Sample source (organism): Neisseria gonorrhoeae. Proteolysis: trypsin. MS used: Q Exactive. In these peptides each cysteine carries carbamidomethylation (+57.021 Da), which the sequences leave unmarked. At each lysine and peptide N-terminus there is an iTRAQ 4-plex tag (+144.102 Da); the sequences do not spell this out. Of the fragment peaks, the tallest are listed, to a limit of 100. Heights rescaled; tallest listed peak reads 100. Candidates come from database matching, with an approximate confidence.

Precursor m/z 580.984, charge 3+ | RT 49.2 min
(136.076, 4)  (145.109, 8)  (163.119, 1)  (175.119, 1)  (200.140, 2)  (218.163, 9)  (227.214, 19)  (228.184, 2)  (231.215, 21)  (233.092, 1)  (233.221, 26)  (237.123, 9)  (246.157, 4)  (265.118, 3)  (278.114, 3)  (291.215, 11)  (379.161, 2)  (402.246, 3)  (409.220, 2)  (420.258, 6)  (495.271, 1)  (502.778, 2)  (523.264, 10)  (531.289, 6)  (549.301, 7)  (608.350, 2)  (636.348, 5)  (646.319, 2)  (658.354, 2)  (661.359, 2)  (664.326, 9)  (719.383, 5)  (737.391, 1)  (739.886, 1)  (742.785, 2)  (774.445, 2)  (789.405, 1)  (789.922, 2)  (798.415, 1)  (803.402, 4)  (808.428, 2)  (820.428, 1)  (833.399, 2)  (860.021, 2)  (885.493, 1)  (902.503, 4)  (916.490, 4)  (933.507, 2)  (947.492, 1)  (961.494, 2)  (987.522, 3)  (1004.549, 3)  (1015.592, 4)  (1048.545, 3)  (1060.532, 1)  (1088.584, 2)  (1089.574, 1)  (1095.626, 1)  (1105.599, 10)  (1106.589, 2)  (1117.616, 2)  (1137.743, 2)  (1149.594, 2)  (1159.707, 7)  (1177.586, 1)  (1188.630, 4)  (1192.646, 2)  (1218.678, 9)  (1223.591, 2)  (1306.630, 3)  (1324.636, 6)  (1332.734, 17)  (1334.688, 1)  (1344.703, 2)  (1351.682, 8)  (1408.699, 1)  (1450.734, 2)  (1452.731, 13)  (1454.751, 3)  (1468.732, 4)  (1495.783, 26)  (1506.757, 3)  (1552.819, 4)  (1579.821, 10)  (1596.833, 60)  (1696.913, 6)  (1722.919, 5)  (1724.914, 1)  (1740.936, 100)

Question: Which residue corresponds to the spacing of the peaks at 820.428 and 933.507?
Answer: For a gap of 113.079, the match is leucine or isoleucine (L/I), with residue mass 113.084.

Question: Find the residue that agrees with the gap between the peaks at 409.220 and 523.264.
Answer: The observed gap, 114.044, agrees with the residue mass of asparagine (N), 114.043.

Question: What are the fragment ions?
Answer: 136.076 immonium Y, 145.109 tag ion, 218.163 a(1), 246.157 b(1), 291.215 y(1), 402.246 y(2)-18, 409.220 b(2), 420.258 y(2), 495.271 a(3), 502.778 y(7)^2, 523.264 b(3), 531.289 y(3)-18, 549.301 y(3), 608.350 a(4), 636.348 b(4), 646.319 y(4)-18, 658.354 y(10)-17^2, 664.326 y(4), 719.383 b(5)-18, 737.391 b(5), 739.886 y(11)-17^2, 803.402 y(5)-17, 808.428 b(6), 820.428 y(5), 916.490 y(6)-17, 933.507 y(6), 987.522 y(7)-17, 1004.549 y(7), 1105.599 y(8), 1192.646 b(9), 1218.678 y(9), 1332.734 y(10), 1450.734 b(11), 1495.783 y(11), 1740.936 prec

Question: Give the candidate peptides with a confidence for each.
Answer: {"TYNLTALRDEEK": "99%"}

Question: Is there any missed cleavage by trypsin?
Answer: Cleavage did not occur after R8; the total is 1.

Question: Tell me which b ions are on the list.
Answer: b1, b2, b3, b4, b5, b6, b9 and b11.

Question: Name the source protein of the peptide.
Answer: Ribosomal RNA small subunit methyltransferase G (rsmG, Q5F5X7), residues 39 to 50.

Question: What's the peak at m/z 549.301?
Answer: m/z 549.301: y(3), the last 3 residues (EEK), charge 1+.